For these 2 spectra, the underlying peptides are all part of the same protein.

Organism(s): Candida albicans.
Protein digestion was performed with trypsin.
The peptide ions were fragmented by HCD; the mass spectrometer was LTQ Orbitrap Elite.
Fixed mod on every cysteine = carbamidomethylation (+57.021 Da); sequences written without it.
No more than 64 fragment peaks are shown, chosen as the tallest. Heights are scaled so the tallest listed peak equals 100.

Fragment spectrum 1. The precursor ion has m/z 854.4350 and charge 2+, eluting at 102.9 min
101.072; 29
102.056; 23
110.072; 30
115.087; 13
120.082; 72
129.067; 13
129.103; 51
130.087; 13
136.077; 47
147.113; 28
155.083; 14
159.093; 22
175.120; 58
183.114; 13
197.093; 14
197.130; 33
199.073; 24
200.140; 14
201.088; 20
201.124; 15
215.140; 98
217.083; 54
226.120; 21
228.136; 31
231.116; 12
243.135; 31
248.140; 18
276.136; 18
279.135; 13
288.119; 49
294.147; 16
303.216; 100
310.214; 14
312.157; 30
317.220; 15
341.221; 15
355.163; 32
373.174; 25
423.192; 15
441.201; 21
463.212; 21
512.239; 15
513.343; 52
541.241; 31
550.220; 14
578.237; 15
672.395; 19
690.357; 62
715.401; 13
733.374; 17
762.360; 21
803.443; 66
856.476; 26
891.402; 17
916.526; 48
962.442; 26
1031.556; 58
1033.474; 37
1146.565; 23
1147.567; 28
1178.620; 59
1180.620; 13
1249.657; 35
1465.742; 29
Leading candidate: EISEAFDILSNADKR
Confidence: high
Fragment ions:
- 175.120: y1
- 303.216: y2
- 690.357: y6
- 803.443: y7
- 916.526: y8
- 1031.556: y9
- 1178.620: y10
- 1249.657: y11
- 1465.742: y13
- 733.374: y13++
- 243.135: b2
- 312.157: b3-H2O
- 441.201: b4-H2O
- 512.239: b5-H2O
- 102.056: a1
- 215.140: a2
- 183.114: int. IS-H2O
- 199.073: int. SE-H2O
- 201.088: int. EA
- 201.124: int. IS
- 217.083: int. SE
- 288.119: int. SEA
- 120.082: imm(F)

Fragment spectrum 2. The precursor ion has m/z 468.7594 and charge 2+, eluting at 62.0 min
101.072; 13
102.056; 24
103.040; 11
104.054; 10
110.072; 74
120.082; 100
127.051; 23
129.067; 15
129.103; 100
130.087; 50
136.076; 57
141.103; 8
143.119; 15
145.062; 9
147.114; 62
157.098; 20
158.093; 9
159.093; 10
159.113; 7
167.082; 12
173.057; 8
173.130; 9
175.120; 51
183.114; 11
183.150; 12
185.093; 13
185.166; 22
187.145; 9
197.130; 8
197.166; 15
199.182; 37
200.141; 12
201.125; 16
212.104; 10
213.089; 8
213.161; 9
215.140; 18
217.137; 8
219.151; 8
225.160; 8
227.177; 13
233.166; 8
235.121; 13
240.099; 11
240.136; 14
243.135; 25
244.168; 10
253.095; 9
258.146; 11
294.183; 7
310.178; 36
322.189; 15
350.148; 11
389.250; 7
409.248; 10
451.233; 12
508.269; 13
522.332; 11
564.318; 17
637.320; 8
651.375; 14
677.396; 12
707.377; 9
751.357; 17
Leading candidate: GDLEIVYK
Confidence: high
Fragment ions:
- 147.114: y1
- 310.178: y2
- 409.248: y3
- 522.332: y4
- 651.375: y5
- 173.057: b2
- 129.103: y1-H2O
- 130.087: y1-NH3
- 145.062: a2
- 258.146: a3
- 102.056: imm(E)
- 136.076: imm(Y)

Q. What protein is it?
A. Type II HSP40 co-chaperone (SIS1, Q59V92).

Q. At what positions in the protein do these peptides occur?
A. EISEAFDILSNADKR (47-61), GDLEIVYK (317-324).

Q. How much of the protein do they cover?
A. The peptides cover 23 of the 343 residues, i.e. 7%.